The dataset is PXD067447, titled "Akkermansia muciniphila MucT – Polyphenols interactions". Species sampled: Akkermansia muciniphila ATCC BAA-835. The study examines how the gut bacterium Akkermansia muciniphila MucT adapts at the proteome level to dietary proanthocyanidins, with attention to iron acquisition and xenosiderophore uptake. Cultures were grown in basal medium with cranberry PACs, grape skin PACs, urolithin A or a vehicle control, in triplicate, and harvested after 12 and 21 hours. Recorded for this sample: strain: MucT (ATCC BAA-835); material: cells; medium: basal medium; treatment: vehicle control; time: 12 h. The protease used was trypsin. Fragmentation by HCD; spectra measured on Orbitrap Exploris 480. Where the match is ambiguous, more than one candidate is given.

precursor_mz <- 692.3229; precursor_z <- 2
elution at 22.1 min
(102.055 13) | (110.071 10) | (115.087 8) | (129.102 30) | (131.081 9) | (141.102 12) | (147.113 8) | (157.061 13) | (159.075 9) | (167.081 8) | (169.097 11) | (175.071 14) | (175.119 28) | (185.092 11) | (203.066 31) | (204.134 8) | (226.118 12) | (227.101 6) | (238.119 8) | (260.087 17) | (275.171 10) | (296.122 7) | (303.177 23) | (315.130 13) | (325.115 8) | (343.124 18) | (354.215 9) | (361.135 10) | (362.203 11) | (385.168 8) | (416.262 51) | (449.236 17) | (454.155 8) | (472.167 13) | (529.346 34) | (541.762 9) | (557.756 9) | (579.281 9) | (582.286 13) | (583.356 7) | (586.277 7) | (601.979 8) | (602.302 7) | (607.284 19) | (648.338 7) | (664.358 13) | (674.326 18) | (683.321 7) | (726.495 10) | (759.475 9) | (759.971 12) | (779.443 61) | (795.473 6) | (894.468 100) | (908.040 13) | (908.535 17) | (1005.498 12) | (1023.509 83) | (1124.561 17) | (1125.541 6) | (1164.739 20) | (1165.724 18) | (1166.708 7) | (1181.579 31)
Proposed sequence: SDGTEDSYILQR
Probability: 99%
Chemical formula: C57H90N16O24
Calculated mass: 1382.6314 Da
Share of listed intensity explained: 56%
Bonds covered: 9 of 11
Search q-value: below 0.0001
Protein match: Aminoglycoside phosphotransferase (Amuc_0729, B2UQ31)
Residues the ladder does not order: S1-D2, S7-Y8
Explained peaks:
175.119 → y1
303.177 → y2
416.262 → y3
529.346 → y4
779.443 → y6
894.468 → y7
1023.509 → y8
1124.561 → y9
1181.579 → y10
203.066 → b2
260.087 → b3
361.135 → b4
1005.498 → y8-H2O
582.286 → y10-H2O 2+
343.124 → b4-H2O
472.167 → b5-H2O
175.071 → a2
683.321 → precursor-H2O 2+
131.081 → int. GT-CO
159.075 → int. GT
102.055 → imm(E)